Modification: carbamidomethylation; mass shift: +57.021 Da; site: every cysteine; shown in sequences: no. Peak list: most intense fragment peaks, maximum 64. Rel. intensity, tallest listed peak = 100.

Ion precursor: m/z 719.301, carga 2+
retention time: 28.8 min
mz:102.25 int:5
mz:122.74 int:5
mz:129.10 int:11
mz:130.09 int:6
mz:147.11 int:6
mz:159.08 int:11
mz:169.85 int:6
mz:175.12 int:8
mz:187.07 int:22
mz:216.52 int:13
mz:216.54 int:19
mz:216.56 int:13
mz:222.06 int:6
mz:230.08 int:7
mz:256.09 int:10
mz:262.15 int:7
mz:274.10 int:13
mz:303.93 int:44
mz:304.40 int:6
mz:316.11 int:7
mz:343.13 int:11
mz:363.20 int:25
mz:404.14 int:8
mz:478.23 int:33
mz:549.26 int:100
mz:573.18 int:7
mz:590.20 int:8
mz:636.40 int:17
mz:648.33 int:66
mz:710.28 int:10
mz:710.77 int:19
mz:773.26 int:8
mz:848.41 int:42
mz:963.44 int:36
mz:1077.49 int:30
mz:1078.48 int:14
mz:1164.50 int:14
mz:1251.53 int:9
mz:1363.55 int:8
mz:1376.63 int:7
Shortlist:
- ADSSNDEAVADTSR, probability 90%
Modified residues: none
Explained intensity: 68%
Bonds covered: 11 of 13
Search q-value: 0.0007
Protein match: Laminin subunit alpha-4 (Lama4, P97927)
Position in protein: 676-689
Species: Mus musculus
Labelled peaks: 175.12: y1, 262.15: y2, 363.20: y3, 478.23: y4, 549.26: y5, 648.33: y6, 848.41: y8, 963.44: y9, 1077.49: y10, 1164.50: y11, 1251.53: y12, 187.07: b2, 274.10: b3, 590.20: b6, 256.09: b3-H2O, 343.13: b4-H2O, 573.18: b6-NH3, 773.26: b8-NH3, 159.08: a2, 316.11: DEA internal, 404.14: DSSN internal

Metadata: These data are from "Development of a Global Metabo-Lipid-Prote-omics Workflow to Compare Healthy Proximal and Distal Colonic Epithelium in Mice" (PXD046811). Source species: Mus musculus. The sample: genotype: wild type; health: healthy. The proteins had been digested by trypsin. Mass spectrometer Q Exactive HF-X, fragmentation HCD.